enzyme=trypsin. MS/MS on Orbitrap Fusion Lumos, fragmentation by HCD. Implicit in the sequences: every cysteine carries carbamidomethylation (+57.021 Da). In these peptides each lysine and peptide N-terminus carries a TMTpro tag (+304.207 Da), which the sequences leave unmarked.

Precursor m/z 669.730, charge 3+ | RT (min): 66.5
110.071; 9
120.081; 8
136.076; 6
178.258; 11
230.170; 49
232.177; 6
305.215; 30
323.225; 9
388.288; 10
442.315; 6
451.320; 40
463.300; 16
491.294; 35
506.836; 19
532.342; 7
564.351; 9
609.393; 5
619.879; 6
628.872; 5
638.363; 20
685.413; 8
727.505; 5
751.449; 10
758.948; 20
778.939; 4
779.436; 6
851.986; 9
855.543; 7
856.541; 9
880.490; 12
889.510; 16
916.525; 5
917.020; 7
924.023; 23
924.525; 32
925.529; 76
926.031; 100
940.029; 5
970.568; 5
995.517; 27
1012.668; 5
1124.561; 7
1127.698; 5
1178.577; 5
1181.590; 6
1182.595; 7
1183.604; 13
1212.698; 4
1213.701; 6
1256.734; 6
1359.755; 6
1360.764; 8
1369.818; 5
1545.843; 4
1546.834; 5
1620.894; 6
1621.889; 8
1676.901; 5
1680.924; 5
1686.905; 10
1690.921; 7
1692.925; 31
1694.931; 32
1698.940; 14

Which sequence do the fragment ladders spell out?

The neutral mass of the precursor (m/z 669.730, 3+) is 2006.168 Da.

We read the y series from the C-terminus, starting from water plus a proton (19.018):
y1 451.320: +432.302 = K(+304.21)
y3 1012.668: +561.348 = maybe E + K(+304.21); order not shown
y4 1127.698: +115.030 = D
y5 1256.734: +129.036 = E
y6 1369.818: +113.084 = L/I
MH+ - last y ion: 637.36 = maybe F + W, after taking off the terminal +304.21; order not shown

With a proton (1.007) as the starting point, the b ladder from the N-terminus reads:
b1 491.294: +490.287 = W with the terminal +304.21
b2 638.363: +147.069 = F
b3 751.449: +113.086 = L/I
b4 880.490: +129.041 = E
b5 995.517: +115.027 = D
b6 1124.561: +129.044 = E
From the final b ion to the full peptide (MH+, water subtracted): 864.60 = tentatively K(+304.21) + K(+304.21)

Between the cleavages of b 1124.561 and y 451.320, by the precursor mass: 432.30 = K(+304.21)

The match is WFLEDEKK (calculated mass 2006.166 Da). Note that the steps do not separate L from I.

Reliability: 0.99
Assigned peaks: 120.081 Imm-F; 305.215 cleaved tag; 442.315 y2++; 451.320 y1; 463.300 a1; 491.294 b1; 506.836 y3++; 564.351 y4++; 628.872 y5++; 638.363 b2; 685.413 y6++; 751.449 b3; 758.948 y7++; 778.939 b7++; 779.436 b7++ M+1; 880.490 b4; 995.517 b5; 1012.668 y3; 1124.561 b6; 1127.698 y4; 1256.734 y5; 1369.818 y6